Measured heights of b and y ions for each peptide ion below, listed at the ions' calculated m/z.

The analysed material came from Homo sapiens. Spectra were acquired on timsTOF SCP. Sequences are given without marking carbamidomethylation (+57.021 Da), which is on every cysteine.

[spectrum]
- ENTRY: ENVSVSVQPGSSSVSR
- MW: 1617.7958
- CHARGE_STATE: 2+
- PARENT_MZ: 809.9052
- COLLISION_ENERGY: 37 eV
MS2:
343.16:51 (b3)
430.19:45 (b4)
448.25:57 (y4)
529.26:43 (b5)
616.29:41 (b6)
622.32:33 (y6)
679.34:50 (y7)
715.36:32 (b7)
776.39:100 (y8)
843.42:32 (b8)
904.45:72 (y9)
1003.52:12 (y10)
1090.55:41 (y11)

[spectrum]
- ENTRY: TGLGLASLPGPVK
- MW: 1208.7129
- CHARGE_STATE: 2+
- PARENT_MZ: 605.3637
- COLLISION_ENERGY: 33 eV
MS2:
272.16:25 (b3)
329.18:36 (b4)
343.23:43 (y3)
400.26:24 (y4)
442.27:38 (b5)
497.31:100 (y5)
513.30:49 (b6)
610.39:34 (y6)
697.42:13 (y7)
768.46:49 (y8)
881.55:32 (y9)
938.57:41 (y10)
1051.65:46 (y11)

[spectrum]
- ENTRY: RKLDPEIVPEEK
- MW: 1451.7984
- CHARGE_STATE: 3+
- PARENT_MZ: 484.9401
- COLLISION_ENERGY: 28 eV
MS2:
251.63:13 (y4++)
257.16:16 (b4++)
276.16:27 (y2)
305.69:17 (b5++)
370.21:32 (b6++)
398.29:16 (b3)
405.20:13 (y3)
426.75:18 (b7++)
470.75:20 (y8++)
476.28:16 (b8++)
502.25:100 (y4)
513.31:51 (b4)
524.81:14 (b9++)
589.33:19 (b10++)
601.32:24 (y5)
610.37:9 (b5)
714.40:21 (y6)
739.41:23 (b6)
843.45:6 (y7)
852.49:7 (b7)
940.50:13 (y8)
951.56:7 (b8)

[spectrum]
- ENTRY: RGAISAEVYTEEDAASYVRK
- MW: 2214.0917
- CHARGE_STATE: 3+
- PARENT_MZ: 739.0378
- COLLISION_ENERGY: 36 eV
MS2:
392.72:94 (b8++)
402.28:44 (y3)
455.24:71 (y8++)
519.76:88 (y9++)
556.32:64 (b6)
589.30:91 (b11++)
652.38:52 (y5)
685.36:49 (b7)
711.33:100 (b13++)
716.34:91 (y12++)
784.43:60 (b8)
794.45:86 (y7)
909.48:44 (y8)
947.49:81 (b9)
1038.52:48 (y9)
1167.56:82 (y10)

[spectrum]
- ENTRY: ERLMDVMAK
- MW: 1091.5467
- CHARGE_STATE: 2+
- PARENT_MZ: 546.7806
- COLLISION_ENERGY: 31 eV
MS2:
218.15:27 (y2)
286.15:16 (b2)
349.19:55 (y3)
399.24:11 (b3)
448.26:36 (y4)
530.28:15 (b4)
563.29:21 (y5)
645.30:100 (b5)
694.33:16 (y6)
744.37:46 (b6)
807.41:18 (y7)
875.41:52 (b7)
946.45:24 (b8)

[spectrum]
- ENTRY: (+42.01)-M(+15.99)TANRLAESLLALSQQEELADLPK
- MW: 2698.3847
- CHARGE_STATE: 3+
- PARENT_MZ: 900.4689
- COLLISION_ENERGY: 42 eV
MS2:
244.17:62 (y2)
357.25:84 (y3)
472.28:71 (y4)
473.23:80 (b8++)
516.74:67 (b9++)
543.31:33 (y5)
573.28:68 (b10++)
585.80:100 (y10++)
629.32:80 (y11++)
629.83:72 (b11++)
632.28:38 (b5)
656.40:57 (y6)
665.35:48 (b12++)
721.89:66 (b13++)
745.37:52 (b6)
765.40:57 (b14++)
785.44:41 (y7)
877.98:54 (y16++)
914.48:46 (y8)
942.50:7 (y17++)
945.45:63 (b8)
1032.48:20 (b9)
1042.54:51 (y9)
1145.56:42 (b10)
1170.60:39 (y10)
1228.62:7 (b22++)
1257.63:54 (y11)
1329.68:24 (b12)

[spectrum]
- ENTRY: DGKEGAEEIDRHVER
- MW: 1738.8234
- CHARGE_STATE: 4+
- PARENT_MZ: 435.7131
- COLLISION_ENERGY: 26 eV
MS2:
270.65:40 (y4++)
304.16:16 (y2)
348.70:35 (y5++)
403.23:25 (y3)
406.21:64 (y6++)
430.19:30 (b4)
462.75:75 (y7++)
487.21:44 (b5)
527.28:100 (y8++)
540.29:53 (y4)
558.25:22 (b6)
591.80:46 (y9++)
627.32:24 (y10++)
655.83:31 (y11++)
687.29:16 (b7)
720.35:25 (y12++)
816.34:35 (b8)

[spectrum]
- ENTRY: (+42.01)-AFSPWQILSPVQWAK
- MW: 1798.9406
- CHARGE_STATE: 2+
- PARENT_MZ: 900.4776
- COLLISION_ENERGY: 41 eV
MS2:
404.23:46 (y3)
532.29:60 (y4)
631.29:100 (b5)
631.36:83 (y5)
728.41:68 (y6)
759.35:38 (b6)
815.44:62 (y7)
872.43:63 (b7)
928.53:70 (y8)
985.51:74 (b8)
1041.61:55 (y9)
1072.55:51 (b9)